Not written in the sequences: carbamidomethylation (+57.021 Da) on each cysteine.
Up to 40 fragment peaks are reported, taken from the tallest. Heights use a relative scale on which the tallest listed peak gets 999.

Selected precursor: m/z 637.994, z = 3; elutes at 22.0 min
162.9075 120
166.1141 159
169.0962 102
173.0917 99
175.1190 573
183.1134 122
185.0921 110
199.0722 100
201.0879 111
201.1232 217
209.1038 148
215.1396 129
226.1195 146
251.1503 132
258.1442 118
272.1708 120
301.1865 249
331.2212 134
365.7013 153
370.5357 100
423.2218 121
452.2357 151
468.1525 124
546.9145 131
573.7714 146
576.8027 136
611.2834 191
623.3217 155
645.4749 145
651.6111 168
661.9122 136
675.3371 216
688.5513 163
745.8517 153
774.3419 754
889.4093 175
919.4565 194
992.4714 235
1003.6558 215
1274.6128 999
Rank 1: LEAHLKPYDDGVQDRR
Estimated confidence: 55%
Observed mass: 1910.960 Da
Fragment annotation: 166.1141 y2 2+ | 175.1190 y1 | 215.1396 a2 | 226.1195 b4 2+ | 331.2212 y2 | 365.7013 y6 2+ | 423.2218 y7 2+

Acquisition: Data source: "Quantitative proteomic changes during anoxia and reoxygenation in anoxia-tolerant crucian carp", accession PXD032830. Sample conditions: organism: Carassius carassius. Peptides were produced with trypsin as the protease. Source instrument: Q Exactive.